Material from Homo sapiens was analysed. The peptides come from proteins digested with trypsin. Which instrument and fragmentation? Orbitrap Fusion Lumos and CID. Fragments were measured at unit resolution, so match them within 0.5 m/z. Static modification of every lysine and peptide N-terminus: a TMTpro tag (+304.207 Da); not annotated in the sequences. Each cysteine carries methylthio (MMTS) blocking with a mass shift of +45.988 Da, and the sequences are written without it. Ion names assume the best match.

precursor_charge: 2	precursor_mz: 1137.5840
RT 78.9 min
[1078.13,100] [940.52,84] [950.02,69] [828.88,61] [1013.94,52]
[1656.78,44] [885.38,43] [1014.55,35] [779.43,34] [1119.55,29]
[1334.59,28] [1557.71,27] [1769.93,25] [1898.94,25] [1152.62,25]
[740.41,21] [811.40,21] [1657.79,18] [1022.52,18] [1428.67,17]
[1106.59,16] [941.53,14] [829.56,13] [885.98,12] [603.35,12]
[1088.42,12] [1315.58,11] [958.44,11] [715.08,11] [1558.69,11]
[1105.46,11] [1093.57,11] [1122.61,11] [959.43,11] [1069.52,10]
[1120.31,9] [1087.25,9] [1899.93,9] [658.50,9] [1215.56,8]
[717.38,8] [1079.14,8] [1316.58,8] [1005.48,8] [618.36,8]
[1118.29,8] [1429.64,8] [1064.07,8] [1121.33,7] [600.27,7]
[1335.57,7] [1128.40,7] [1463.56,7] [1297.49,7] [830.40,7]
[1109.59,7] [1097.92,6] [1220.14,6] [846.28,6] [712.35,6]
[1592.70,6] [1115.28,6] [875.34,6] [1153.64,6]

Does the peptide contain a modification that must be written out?
Nope.

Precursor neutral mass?
M = (m/z − 1.00728) × 2 = 2273.153 Da.

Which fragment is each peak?
618.36 y5 | 717.38 y6 | 846.28 y7 | 959.43 y8 | 1122.61 y9 | 1334.59 y11 | 1463.56 y12 | 603.35 b3 | 740.41 b4 | 811.40 b5 | 940.52 b6 | 1152.62 b8 | 1315.58 b9 | 658.50 b9^2 | 1428.67 b10 | 715.08 b10^2 | 1557.71 b11 | 779.43 b11^2 | 1656.78 b12 | 828.88 b12^2 | 1769.93 b13 | 885.38 b13^2 | 1013.94 b15^2 | 1078.13 b16^2 | 600.27 y5-H2O | 1105.46 y9-NH3 | 1297.49 b9-H2O | 712.35 a4 | 950.02 y16^2 or b14^2 | 1898.94 b14 or y16 | 1128.40 precursor-H2O^2 | 941.53 b6 isotope | 1153.64 b8 isotope | 1335.57 y11 isotope | 1429.64 b10 isotope | 1558.69 b11 isotope | 1657.79 b12 isotope

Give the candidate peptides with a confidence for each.
  ANLHAEPDYLEVLEQQT (99%)

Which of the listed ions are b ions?
b3, b4, b5, b6, b8, b9, b10, b11, b12, b13, b15 and b16.

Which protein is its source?
SLIT and NTRK-like protein 6 (SLITRK6, Q9H5Y7), residues 825 to 841.

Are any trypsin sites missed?
No, none.

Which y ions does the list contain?
y5, y6, y7, y8, y9, y11 and y12.